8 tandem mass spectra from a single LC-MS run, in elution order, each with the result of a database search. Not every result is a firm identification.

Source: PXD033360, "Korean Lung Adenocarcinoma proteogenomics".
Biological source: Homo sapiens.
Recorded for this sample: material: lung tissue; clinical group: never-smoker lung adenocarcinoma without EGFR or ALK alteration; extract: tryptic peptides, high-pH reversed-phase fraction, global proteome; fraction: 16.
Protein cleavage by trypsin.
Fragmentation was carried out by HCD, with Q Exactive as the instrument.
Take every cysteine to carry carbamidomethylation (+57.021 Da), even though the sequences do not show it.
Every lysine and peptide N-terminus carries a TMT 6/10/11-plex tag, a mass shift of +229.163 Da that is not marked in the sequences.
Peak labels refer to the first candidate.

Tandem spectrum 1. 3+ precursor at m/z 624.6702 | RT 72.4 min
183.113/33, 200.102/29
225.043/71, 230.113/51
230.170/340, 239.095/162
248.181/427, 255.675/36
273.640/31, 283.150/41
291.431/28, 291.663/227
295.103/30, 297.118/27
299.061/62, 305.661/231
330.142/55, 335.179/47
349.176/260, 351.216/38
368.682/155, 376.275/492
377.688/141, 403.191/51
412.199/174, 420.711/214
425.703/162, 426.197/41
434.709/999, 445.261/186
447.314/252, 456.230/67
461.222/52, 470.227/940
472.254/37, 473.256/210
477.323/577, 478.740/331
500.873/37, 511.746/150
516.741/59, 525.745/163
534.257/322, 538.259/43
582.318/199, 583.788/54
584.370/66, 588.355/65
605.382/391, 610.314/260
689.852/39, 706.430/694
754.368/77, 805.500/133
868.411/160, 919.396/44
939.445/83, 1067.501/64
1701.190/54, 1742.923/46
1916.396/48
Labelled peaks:
- y(1) +K, 376.275
- y(2) +T, 477.323
- y(3) +Q, 605.382
- y(4) +T, 706.430
- y(5) +V, 805.500
- b(2) +S[Formyl]Q, 473.256
- b(3) +H, 610.314
- b(3)++, 305.661
- b(4)++ +S, 349.176
- b(5) +G, 754.368
- b(5)++, 377.688
- b(6) +N, 868.411
- b(6)++, 434.709
- b(7) +A, 939.445
- b(7)++, 470.227
- b(8) +Q, 1067.501
- b(8)++, 534.257
- b(9)++ +V, 583.788
- y(3)-NH3, 588.355
- b(2)-NH3, 456.230
- b(5)-H2O++, 368.682
- b(6)-H2O++, 425.703
- b(6)-NH3++, 426.197
- b(7)-H2O++, 461.222
- b(8)-NH3++, 525.745
- a(2), 445.261
- a(3), 582.318
- int(AQ), 200.102
- int(TQ), 230.113
- int(SGNA), 330.142
- cleaved tag, 230.170
Match: S[Formyl]QHSGNAQVTQTK, 80%; or SQHS[Formyl]GNAQVTQTK, 5%
Protein: ATP-dependent RNA helicase DDX1 (DDX1, Q92499)

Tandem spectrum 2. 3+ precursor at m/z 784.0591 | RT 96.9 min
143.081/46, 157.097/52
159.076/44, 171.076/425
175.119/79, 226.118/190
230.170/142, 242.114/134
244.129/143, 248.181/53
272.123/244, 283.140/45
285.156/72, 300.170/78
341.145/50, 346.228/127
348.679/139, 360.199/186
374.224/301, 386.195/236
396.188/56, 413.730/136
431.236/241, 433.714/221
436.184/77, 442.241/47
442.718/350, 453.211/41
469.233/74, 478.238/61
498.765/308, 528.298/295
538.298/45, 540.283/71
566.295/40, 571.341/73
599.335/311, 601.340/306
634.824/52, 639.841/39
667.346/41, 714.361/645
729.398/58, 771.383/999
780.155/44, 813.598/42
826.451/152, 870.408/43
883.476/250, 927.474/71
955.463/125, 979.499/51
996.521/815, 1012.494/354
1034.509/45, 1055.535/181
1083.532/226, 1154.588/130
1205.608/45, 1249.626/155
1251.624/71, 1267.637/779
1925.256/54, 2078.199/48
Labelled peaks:
- y(1) +R, 175.119
- y(3) +GQ, 360.199
- y(4) +A, 431.236
- y(6) +GI, 601.340
- y(7) +Q, 729.398
- y(8) +P, 826.451
- y(8)++, 413.730
- y(9) +G, 883.476
- y(9)++, 442.241
- y(10) +P[Oxidation], 996.521
- y(10)++, 498.765
- y(12) +GT, 1154.588
- y(13) +P[Oxidation], 1267.637
- b(2) +GS, 374.224
- b(4) +PG, 528.298
- b(5) +A, 599.335
- b(6) +D, 714.361
- b(7) +G, 771.383
- b(9) +P[Oxidation]A, 955.463
- b(10) +G, 1012.494
- b(11) +A, 1083.532
- y(10)-NH3, 979.499
- y(11)-H2O++, 540.283
- y(13)-H2O, 1249.626
- a(2), 346.228
- a(5), 571.341
- a(9), 927.474
- a(11), 1055.535
- int(GP[Oxidation]-CO), 143.081
- int(GT), 159.076
- int(GP[Oxidation]), 171.076
- int(PQ), 226.118
- int(SPG), 242.114
- int(P[Oxidation]GT), 272.123
- int(GPQ), 283.140
- int(PGAD), 341.145
- int(P[Oxidation]GPQ), 396.188
- int(P[Oxidation]GPQG), 453.211
- int(P[Oxidation]GPQGI), 566.295
- cleaved tag, 230.170
Match: GSPGADGP[Oxidation]AGAP[Oxidation]GTP[Oxidation]GPQGIAGQR, 75%; or anything else, 25%

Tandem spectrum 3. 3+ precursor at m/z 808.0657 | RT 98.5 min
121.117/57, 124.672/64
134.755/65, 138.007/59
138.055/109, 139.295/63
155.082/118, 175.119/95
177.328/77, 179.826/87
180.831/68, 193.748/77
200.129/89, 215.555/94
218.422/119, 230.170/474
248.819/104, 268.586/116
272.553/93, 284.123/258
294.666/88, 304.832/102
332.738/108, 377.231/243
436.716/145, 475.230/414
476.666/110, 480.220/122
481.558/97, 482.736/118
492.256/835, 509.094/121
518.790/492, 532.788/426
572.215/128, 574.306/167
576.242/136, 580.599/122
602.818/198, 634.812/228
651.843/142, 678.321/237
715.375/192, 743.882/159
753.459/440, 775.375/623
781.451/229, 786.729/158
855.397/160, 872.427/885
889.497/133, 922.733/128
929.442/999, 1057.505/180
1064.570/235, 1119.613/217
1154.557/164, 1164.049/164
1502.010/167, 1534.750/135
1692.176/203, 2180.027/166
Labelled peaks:
- y(1) +R, 175.119
- y(4) +P[Oxidation]GF, 492.256
- y(6) +GE, 678.321
- y(7) +P, 775.375
- y(8) +P, 872.427
- y(8)++, 436.716
- y(9) +G, 929.442
- y(10) +Q, 1057.505
- y(11) +P, 1154.557
- b(6), 781.451
- b(9) +PGE, 1064.570
- b(9)++, 532.788
- b(11)++ +M[Oxidation]G, 634.812
- y(4)-NH3, 475.230
- y(8)-NH3, 855.397
- a(6), 753.459
- precursor-CH4SO+++, 786.729
- int(GP), 155.082
- int(PGE), 284.123
- cleaved tag, 230.170
Match: RGPP[Oxidation]GAPGEM[Oxidation]GPQGPPGEP[Oxidation]GFR, 35%; or anything else, 65%

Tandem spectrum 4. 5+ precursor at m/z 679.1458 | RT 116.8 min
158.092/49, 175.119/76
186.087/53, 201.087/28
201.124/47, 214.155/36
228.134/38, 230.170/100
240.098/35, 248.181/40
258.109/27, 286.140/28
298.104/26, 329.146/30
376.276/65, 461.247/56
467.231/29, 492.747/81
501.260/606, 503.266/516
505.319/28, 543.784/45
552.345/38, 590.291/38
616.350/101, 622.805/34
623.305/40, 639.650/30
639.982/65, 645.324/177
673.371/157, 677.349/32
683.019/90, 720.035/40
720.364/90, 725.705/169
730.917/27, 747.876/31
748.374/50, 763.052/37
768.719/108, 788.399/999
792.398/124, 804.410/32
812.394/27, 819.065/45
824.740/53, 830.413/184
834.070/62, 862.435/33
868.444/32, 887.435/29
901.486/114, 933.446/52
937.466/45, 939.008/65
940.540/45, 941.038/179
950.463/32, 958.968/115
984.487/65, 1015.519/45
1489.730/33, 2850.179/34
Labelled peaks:
- y(1) +R, 175.119
- y(4) +GQT, 461.247
- y(5) +E, 590.291
- y(9)++, 501.260
- y(11)++ +NE, 622.805
- y(13)++ +HL, 747.876
- y(14)++ +E, 812.394
- y(17)+++ +PGR, 645.324
- y(18)+++ +L, 683.019
- y(19)+++ +Q, 725.705
- y(20)+++ +E, 768.719
- y(21)+++ +A, 792.398
- y(22)+++ +N, 830.413
- b(3) +TGD, 503.266
- b(4) +L, 616.350
- b(5) +G, 673.371
- b(6) +D, 788.399
- b(7) +I, 901.486
- b(8) +N, 1015.519
- y(1)-NH3, 158.092
- y(8)-NH3, 887.435
- y(9)-NH3, 984.487
- y(9)-NH3++, 492.747
- y(17)-NH3++, 958.968
- int(NA), 186.087
- int(AE), 201.087
- int(IN), 228.134
- int(EQ-H2O), 240.098
- int(EQ), 258.109
- int(GDL), 286.140
- int(AEQ), 329.146
- cleaved tag, 230.170
- y(11)++ 13C, 623.305
- y(13)++ 13C, 748.374
Match: TGDLGDINAEQLPGREHLNEPGTREGQTR at M+2, 98%
Modifications: only the fixed ones
Share of listed intensity explained: 76%
Protein: Phospholipase A-2-activating protein (PLAA, Q9Y263)

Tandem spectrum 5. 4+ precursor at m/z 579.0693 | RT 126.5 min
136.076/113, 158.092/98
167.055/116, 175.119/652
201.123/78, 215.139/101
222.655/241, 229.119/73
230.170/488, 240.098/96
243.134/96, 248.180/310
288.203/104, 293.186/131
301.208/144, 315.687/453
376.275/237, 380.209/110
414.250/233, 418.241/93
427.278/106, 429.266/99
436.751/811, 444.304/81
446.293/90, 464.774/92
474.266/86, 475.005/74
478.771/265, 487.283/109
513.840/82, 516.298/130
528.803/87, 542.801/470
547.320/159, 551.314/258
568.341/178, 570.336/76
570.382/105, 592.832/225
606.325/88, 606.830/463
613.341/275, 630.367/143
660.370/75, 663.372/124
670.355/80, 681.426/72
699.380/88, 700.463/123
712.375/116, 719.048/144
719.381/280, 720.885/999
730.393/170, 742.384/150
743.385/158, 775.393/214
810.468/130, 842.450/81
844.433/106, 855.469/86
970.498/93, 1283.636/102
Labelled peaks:
- y(1) +R, 175.119
- y(3) +LR, 444.304
- y(3)++, 222.655
- y(5) +GE, 630.367
- y(5)++, 315.687
- y(6)++ +E, 380.209
- y(7)++ +I, 436.751
- y(12)++, 743.385
- b(1) +A, 301.208
- b(2) +Q, 429.266
- b(3)++ +R, 293.186
- b(5)++ +LE, 414.250
- b(6)++ +E, 478.771
- b(7)++ +Q, 542.801
- b(8)++ +Q, 606.830
- b(9)++ +L, 663.372
- b(10)++ +D, 720.885
- y(1)-NH3, 158.092
- y(3)-NH3, 427.278
- y(5)-NH3, 613.341
- y(6)-NH3, 742.384
- y(7)-NH3, 855.469
- y(8)-NH3, 970.498
- y(10)-NH3++, 606.325
- y(11)-NH3++, 670.355
- b(3)-NH3, 568.341
- b(4)-NH3, 681.426
- b(5)-NH3, 810.468
- b(10)-NH3++, 712.375
- int(LD-CO), 201.123
- int(LE-CO), 215.139
- int(LD), 229.119
- int(LE), 243.134
- cleaved tag, 230.170
Match: AQRLEEQQLDIEGELRR at M+1, 99%
Modifications: only the fixed ones
Share of listed intensity explained: 66%
Protein: MICAL-like protein 2 (MICALL2, Q8IY33)

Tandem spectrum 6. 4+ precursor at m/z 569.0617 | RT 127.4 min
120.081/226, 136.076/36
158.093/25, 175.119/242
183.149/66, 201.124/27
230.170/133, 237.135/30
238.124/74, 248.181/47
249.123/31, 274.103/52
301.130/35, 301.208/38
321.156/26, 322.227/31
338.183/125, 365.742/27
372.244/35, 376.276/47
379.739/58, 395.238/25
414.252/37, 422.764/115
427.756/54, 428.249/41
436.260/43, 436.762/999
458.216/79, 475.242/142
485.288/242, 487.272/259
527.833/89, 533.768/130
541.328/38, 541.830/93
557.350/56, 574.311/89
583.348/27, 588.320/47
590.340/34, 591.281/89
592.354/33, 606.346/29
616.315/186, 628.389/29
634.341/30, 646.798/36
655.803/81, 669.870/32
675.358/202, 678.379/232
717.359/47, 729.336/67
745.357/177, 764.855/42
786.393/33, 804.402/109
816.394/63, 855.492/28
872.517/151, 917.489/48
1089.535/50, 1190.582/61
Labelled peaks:
- y(1) +R, 175.119
- y(2) +Y, 338.183
- y(3) +H, 475.242
- y(3)++, 238.124
- y(4) +V, 574.311
- y(5) +T, 675.358
- y(6) +E, 804.402
- y(7) +L, 917.489
- y(9) +GD, 1089.535
- y(10) +T, 1190.582
- b(5)++, 379.739
- b(6) +N, 872.517
- b(6)++, 436.762
- b(7)++ +P, 485.288
- b(8)++ +I, 541.830
- b(9)++ +T, 592.354
- b(11)++ +GD, 678.379
- y(1)-NH3, 158.093
- y(2)-NH3, 321.156
- y(3)-NH3, 458.216
- y(6)-H2O, 786.393
- b(3)-NH3, 541.328
- b(6)-NH3, 855.492
- b(6)-H2O++, 427.756
- b(6)-NH3++, 428.249
- b(9)-H2O++, 583.348
- b(11)-NH3++, 669.870
- int(IS), 201.124
- int(VH), 237.135
- int(TGD), 274.103
- int(HY), 301.130
- Y immonium, 136.076
- cleaved tag, 230.170
Match: RATISNPITGDLETVHYR at M+1, 99%
Modifications: only the fixed ones
Share of listed intensity explained: 62%
Protein: Prolyl 4-hydroxylase subunit alpha-1 (P4HA1, P13674)

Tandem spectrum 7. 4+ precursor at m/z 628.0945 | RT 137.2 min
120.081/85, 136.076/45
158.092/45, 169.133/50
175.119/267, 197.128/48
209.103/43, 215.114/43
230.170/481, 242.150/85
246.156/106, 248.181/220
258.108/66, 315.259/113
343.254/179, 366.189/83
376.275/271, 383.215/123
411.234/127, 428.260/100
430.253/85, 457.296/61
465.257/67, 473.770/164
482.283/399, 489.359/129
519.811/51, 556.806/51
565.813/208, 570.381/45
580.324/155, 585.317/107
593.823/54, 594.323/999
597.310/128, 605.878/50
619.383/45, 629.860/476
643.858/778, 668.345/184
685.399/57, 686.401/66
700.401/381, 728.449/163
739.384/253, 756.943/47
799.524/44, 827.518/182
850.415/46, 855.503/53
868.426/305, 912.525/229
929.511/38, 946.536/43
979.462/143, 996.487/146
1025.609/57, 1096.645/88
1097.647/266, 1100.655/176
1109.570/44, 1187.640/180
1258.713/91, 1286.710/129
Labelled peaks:
- y(1) +R, 175.119
- y(2) +A, 246.156
- y(3) +H, 383.215
- y(4) +V, 482.283
- y(5) +D, 597.310
- y(6) +A, 668.345
- y(7) +A, 739.384
- y(8) +E, 868.426
- y(9) +Q, 996.487
- y(10) +L, 1109.570
- b(5)++, 430.253
- b(6) +S, 946.536
- b(6)++, 473.770
- b(8)++ +PS, 565.813
- b(9) +G, 1187.640
- b(9)++, 594.323
- b(10) +V, 1286.710
- b(10)++, 643.858
- b(11)++ +I, 700.401
- b(12)++ +L, 756.943
- y(1)-NH3, 158.092
- y(3)-NH3, 366.189
- y(4)-NH3, 465.257
- y(8)-H2O, 850.415
- y(9)-NH3, 979.462
- b(6)-NH3, 929.511
- b(8)-H2O++, 556.806
- b(9)-H2O++, 585.317
- a(10), 1258.713
- int(HA), 209.103
- int(IQ), 242.150
- int(QE), 258.108
- cleaved tag, 230.170
Match: RTMIQSPSGVILQEAADVHAR at M+1, 99%
Modifications: only the fixed ones
Share of listed intensity explained: 63%
Protein: Desmoplakin (DSP, P15924)

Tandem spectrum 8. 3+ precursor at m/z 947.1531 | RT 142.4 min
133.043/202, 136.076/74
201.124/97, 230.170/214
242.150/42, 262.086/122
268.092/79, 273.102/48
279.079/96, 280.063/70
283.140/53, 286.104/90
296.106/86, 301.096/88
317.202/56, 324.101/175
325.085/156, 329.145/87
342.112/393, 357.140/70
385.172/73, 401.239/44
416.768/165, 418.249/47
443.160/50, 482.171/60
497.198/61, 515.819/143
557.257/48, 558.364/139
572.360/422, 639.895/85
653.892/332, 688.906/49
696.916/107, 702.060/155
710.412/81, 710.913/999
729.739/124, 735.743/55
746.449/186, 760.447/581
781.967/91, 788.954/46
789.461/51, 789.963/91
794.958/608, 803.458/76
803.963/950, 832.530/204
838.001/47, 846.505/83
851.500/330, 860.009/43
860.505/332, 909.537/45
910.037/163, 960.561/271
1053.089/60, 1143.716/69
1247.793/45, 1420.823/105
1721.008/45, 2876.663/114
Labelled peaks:
- y(2) +CY, 342.112
- y(3) +T, 443.160
- b(1) +S, 317.202
- b(2) +T, 418.249
- b(4) +GK, 832.530
- b(4)++, 416.768
- b(6)++ +PT, 515.819
- b(7) +L, 1143.716
- b(7)++, 572.360
- b(8)++ +Y, 653.892
- b(9) +N, 1420.823
- b(9)++, 710.913
- b(10)++ +V, 760.447
- b(11)++ +S, 803.963
- b(12)++ +L, 860.505
- b(13)++ +V, 910.037
- y(2)-H2O, 324.101
- y(4)-H2O, 482.171
- b(11)-H2O++, 794.958
- b(12)-H2O++, 851.500
- int(SL), 201.124
- int(TC), 262.086
- C(cam) immonium, 133.043
- Y immonium, 136.076
- cleaved tag, 230.170
Match: STGKPTLYNVSLVM[Oxidation]SDTAGTCY, 90%
Modifications: oxidation on M14
Share of listed intensity explained: 68%
Protein: Immunoglobulin mu heavy chain (P0DOX6)